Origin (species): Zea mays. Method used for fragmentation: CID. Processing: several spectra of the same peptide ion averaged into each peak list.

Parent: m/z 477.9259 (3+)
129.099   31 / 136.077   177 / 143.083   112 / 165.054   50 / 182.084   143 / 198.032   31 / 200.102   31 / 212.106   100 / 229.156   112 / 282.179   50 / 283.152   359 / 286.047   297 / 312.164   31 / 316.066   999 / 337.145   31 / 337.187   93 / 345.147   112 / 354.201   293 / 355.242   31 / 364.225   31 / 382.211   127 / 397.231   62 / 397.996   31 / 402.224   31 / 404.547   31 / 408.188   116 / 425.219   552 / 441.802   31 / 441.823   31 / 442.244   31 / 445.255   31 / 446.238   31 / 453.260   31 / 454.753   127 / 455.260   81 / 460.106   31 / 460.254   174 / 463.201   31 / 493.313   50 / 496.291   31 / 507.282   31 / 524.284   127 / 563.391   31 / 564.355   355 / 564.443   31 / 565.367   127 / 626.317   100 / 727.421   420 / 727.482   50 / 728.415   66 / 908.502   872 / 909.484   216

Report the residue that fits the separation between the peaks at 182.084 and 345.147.
A residue mass of 163.063, that of tyrosine (Y), matches the observed gap of 163.063.

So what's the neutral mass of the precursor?
Using (m/z − 1.00728) × 3, the mass is 1430.756 Da.

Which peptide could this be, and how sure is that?
AAPNAVPGKPLAYY (0.90)

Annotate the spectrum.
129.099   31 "?" / 136.077   177 "imm Y" / 143.083   112 "b2" / 165.054   50 "?" / 182.084   143 "y1" / 198.032   31 "?" / 200.102   31 "?" / 212.106   100 "?" / 229.156   112 "?" / 282.179   50 "internal-PLA" / 283.152   359 "?" / 286.047   297 "?" / 312.164   31 "?" / 316.066   999 "?" / 337.145   31 "?" / 337.187   93 "?" / 345.147   112 "y2" / 354.201   293 "?" / 355.242   31 "?" / 364.225   31 "?" / 382.211   127 "internal-PNAV" / 397.231   62 "?" / 397.996   31 "?" / 402.224   31 "?" / 404.547   31 "?" / 408.188   116 "b5-NH3" / 425.219   552 "b5" / 441.802   31 "?" / 441.823   31 "?" / 442.244   31 "?" / 445.255   31 "internal-PLAY" / 446.238   31 "y8-NH3²⁺" / 453.260   31 "?" / 454.753   127 "y8²⁺" / 455.260   81 "y8²⁺ isotope" / 460.106   31 "?" / 460.254   174 "?" / 463.201   31 "?" / 493.313   50 "internal-PGKPL" / 496.291   31 "a6" / 507.282   31 "?" / 524.284   127 "b6" / 563.391   31 "?" / 564.355   355 "internal-PGKPLA" / 564.443   31 "?" / 565.367   127 "internal-PGKPLA isotope" / 626.317   100 "y5" / 727.421   420 "?" / 727.482   50 "?" / 728.415   66 "?" / 908.502   872 "y8" / 909.484   216 "?"

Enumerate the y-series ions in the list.
y1, y2, y5 and y8.